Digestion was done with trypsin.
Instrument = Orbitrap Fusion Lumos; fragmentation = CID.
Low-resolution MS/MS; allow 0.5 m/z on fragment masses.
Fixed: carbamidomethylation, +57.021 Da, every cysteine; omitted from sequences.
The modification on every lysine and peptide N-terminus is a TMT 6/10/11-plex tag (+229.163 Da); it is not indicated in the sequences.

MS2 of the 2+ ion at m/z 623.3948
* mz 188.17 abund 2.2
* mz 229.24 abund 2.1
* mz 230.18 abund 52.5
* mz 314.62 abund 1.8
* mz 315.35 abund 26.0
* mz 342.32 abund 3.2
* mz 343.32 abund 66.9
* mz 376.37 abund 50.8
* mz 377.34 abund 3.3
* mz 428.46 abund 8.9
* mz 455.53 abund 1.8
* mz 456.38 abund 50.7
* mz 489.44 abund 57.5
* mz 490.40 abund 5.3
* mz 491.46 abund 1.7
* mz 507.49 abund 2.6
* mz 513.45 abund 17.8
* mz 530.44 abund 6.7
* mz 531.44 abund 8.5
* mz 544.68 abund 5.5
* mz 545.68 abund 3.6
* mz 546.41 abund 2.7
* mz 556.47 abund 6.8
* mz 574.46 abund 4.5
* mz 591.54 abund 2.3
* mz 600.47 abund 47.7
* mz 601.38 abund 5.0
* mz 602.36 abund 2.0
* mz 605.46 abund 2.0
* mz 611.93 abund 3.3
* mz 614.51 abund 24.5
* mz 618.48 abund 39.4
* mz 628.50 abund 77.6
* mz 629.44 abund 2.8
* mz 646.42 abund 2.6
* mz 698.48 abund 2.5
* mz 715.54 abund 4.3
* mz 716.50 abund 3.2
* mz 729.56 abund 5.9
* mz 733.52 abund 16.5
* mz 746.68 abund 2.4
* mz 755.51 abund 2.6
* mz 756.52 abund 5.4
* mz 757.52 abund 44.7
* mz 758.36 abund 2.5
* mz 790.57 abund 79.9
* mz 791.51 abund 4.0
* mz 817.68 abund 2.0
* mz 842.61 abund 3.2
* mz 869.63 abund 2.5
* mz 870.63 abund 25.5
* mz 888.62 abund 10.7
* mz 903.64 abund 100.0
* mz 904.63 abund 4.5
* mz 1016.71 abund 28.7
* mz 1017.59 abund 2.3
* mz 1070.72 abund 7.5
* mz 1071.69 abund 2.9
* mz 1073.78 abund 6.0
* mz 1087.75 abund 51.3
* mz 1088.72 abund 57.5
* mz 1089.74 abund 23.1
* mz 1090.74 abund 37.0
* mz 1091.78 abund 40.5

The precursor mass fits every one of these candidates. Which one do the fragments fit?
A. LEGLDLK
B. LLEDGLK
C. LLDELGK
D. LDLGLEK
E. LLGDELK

E
Looking at matched b and y ions, we get 6 for A, 9 for B, 7 for C, 6 for D and 12 for E.

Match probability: 99%
Interpreted peaks:
* 376.37 = y1 +K
* 489.44 = y2 +L
* 618.48 = y3 +E
* 733.52 = y4 +D
* 790.57 = y5 +G
* 903.64 = y6 +L
* 343.32 = b1 +L
* 456.38 = b2 +L
* 513.45 = b3 +G
* 628.50 = b4 +D
* 757.52 = b5 +E
* 870.63 = b6 +L
* 715.54 = y4-H2O
* 315.35 = a1
* 428.46 = a2
* 729.56 = a5
* 842.61 = a6
* 600.47 = y3-H2O or a4
* 614.51 = precursor-H2O++
* 377.34 = y1 13C
* 490.40 = y2 13C
* 629.44 = b4 13C
* 758.36 = b5 13C
* 791.51 = y5 13C
* 904.63 = y6 13C